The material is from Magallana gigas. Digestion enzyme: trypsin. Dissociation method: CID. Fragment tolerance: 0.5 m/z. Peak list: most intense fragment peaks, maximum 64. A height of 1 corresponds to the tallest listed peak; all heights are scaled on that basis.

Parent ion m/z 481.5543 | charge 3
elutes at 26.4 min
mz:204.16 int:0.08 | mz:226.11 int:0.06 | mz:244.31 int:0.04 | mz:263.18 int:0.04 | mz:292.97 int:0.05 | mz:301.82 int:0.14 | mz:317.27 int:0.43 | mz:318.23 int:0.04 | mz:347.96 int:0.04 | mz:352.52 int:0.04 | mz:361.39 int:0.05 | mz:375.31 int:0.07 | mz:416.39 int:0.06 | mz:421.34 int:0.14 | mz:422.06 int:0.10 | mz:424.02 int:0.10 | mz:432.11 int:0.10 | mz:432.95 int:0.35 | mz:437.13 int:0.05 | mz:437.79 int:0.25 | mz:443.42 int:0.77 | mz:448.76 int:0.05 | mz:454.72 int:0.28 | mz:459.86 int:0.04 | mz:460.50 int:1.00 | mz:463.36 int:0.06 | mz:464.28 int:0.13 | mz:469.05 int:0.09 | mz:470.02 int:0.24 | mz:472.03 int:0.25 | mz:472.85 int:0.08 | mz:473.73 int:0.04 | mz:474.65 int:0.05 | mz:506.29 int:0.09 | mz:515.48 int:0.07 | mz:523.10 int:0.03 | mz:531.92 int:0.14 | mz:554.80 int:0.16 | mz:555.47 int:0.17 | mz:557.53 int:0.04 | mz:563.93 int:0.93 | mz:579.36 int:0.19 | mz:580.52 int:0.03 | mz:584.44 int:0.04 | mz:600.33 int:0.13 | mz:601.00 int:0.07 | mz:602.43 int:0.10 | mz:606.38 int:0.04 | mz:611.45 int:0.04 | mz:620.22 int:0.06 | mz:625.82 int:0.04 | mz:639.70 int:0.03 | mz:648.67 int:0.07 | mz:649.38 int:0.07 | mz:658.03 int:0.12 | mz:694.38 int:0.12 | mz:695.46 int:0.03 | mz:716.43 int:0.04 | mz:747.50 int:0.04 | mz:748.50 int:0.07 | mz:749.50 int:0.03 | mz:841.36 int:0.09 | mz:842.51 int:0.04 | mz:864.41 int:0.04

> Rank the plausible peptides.
DKKDDFDM(ox)DLGK (prob. 0.99)

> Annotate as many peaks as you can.
204.16 y2+, 317.27 y3+, 579.36 y5+, 694.38 y6+, 841.36 y7+, 421.34 y7++, 600.33 y10++, 443.42 y11+++, 602.43 b5+, 301.82 b5++, 375.31 b6++, 864.41 b7+, 432.95 b7++, 506.29 b8++, 563.93 b9++, 554.80 b9-H2O++, 580.52 y5+ M+1, 695.46 y6+ M+1, 842.51 y7+ M+1